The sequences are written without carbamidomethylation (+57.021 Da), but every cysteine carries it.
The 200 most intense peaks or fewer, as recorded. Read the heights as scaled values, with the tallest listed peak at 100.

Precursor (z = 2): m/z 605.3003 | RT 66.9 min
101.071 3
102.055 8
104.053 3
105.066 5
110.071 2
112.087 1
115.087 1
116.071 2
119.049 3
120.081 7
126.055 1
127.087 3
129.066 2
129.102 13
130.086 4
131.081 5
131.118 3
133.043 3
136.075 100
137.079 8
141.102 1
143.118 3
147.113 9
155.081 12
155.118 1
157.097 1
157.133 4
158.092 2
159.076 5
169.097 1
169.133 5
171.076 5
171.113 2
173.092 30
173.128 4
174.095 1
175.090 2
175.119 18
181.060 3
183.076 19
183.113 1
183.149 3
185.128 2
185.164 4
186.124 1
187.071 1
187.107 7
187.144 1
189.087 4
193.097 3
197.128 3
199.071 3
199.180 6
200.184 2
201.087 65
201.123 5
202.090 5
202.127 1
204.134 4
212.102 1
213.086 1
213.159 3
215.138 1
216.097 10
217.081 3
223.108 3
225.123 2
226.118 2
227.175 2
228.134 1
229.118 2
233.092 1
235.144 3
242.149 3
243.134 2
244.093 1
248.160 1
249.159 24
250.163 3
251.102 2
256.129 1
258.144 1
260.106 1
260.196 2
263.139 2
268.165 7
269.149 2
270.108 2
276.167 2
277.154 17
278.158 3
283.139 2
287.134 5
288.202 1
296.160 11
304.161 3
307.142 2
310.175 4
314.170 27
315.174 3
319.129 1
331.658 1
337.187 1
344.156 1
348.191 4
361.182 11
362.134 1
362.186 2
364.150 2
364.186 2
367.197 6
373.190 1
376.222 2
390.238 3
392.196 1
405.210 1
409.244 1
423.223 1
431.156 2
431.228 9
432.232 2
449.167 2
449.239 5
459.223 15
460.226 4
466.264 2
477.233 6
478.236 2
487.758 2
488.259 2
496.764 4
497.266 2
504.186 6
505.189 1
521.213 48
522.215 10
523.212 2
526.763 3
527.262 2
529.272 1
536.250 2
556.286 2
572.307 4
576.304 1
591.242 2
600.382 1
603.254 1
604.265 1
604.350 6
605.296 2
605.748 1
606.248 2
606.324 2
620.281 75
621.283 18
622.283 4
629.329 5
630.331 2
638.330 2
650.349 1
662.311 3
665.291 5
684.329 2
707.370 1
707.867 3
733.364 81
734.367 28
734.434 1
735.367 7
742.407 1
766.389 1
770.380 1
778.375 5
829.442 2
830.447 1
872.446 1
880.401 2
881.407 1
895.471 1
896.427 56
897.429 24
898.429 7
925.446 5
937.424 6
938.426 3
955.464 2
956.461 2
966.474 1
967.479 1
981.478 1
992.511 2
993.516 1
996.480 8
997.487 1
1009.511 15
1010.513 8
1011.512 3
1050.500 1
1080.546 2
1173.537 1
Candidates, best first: {"EALYLVCGER": "high"}
Matched intensity: 69%
Bonds covered: 9 of 9
Residues whose order the peaks leave open: none
Fragment ions:
m/z 175.119: y1 +R
m/z 304.161: y2 +E
m/z 361.182: y3 +G
m/z 521.213: y4 +C
m/z 620.281: y5 +V
m/z 733.364: y6 +L
m/z 896.427: y7 +Y
m/z 1009.511: y8 +L
m/z 1080.546: y9 +A
m/z 201.087: b2 +EA
m/z 314.170: b3 +L
m/z 477.233: b4 +Y
m/z 158.092: y1-NH3
m/z 287.134: y2-NH3
m/z 344.156: y3-NH3
m/z 504.186: y4-NH3
m/z 603.254: y5-NH3
m/z 183.076: b2-H2O
m/z 296.160: b3-H2O
m/z 459.223: b4-H2O
m/z 572.307: b5-H2O
m/z 102.055: a1
m/z 173.092: a2
m/z 449.239: a4
m/z 605.296: p++
m/z 157.133: internal-AL-CO
m/z 159.076: internal-GE-CO
m/z 185.128: internal-AL
m/z 185.164: internal-LV-CO
m/z 187.071: internal-GE
m/z 213.159: internal-LV
m/z 249.159: internal-LY-CO
m/z 260.106: internal-VC
m/z 277.154: internal-LY
m/z 348.191: internal-ALY
m/z 373.190: internal-LVC
m/z 376.222: internal-YLV
m/z 390.238: internal-LYL
m/z 536.250: internal-YLVC
m/z 112.087: imm. R-NH3
m/z 133.043: imm. C(cam)
m/z 136.075: imm. Y
m/z 137.079: imm. Y isotope
m/z 174.095: a2 isotope
m/z 202.090: b2 isotope
m/z 250.163: internal-LY-CO isotope
m/z 278.158: internal-LY isotope
m/z 315.174: b3 isotope
m/z 362.186: y3 isotope
m/z 460.226: b4-H2O isotope
m/z 478.236: b4 isotope
m/z 505.189: y4-NH3 isotope
m/z 522.215: y4 isotope
m/z 621.283: y5 isotope
m/z 622.283: y5 2nd isotope
m/z 734.367: y6 isotope
m/z 735.367: y6 2nd isotope
m/z 897.429: y7 isotope
m/z 898.429: y7 2nd isotope
m/z 1010.513: y8 isotope
m/z 1011.512: y8 2nd isotope

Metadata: The biological material was derived from Homo sapiens. Recorded for this sample: method: strong cation exchange fractionation; extract: strong cation exchange peptide fraction; fraction: SCX fraction 4. These are HCD spectra.